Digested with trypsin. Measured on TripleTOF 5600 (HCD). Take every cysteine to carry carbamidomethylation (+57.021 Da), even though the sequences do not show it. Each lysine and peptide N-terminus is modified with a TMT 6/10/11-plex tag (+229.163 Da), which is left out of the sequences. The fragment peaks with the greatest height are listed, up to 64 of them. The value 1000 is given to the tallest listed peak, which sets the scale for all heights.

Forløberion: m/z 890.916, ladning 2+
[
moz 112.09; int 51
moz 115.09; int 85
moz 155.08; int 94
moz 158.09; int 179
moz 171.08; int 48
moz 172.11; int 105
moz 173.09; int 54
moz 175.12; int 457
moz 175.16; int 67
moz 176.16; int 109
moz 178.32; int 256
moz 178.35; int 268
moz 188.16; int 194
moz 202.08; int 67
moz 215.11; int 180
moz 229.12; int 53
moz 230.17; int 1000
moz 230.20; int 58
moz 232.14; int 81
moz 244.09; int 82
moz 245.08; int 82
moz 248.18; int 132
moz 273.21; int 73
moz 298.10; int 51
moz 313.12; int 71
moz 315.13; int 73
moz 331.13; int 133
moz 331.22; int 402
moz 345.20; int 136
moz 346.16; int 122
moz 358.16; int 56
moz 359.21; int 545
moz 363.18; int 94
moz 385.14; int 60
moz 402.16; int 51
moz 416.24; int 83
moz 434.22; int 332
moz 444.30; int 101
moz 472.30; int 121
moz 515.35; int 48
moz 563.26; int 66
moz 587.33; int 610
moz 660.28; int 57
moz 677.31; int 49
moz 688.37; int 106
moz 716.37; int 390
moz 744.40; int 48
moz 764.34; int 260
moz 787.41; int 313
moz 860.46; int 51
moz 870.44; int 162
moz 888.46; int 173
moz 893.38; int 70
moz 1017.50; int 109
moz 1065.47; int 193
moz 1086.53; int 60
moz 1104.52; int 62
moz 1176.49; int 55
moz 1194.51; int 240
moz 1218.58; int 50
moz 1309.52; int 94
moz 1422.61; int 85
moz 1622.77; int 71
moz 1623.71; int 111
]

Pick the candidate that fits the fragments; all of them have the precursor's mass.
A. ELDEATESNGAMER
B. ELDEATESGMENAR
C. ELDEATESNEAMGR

ELDEATESNEAMGR (C).

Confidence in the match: 99%
What each peak is: y1 = 175.12; y2 = 232.14; y3 = 363.18; y4 = 434.22; y5 = 563.26; y6 = 677.31; y7 = 764.34; y8 = 893.38; y10 = 1065.47; y11 = 1194.51; y12 = 1309.52; y13 = 1422.61; b1 = 359.21; b2 = 472.30; b3 = 587.33; b4 = 716.37; b5 = 787.41; b6 = 888.46; b7 = 1017.50; b8 = 1104.52; b9 = 1218.58; y1-NH3 = 158.09; y2-NH3 = 215.11; y3-NH3 = 346.16; y6-NH3 = 660.28; y11-H2O = 1176.49; b6-H2O = 870.44; b8-H2O = 1086.53; a1 = 331.22; a2 = 444.30; a4 = 688.37; a6 = 860.46; internal AT-H2O = 155.08; internal AT = 173.09; internal SN = 202.08; internal LD = 229.12; internal NE = 244.09; internal DE = 245.08; internal ESN-H2O = 313.12; internal NEA = 315.13; internal ESN = 331.13; internal LDE = 358.16; internal SNEA = 402.16; imm(R-NH3) = 112.09; intact tag = 230.17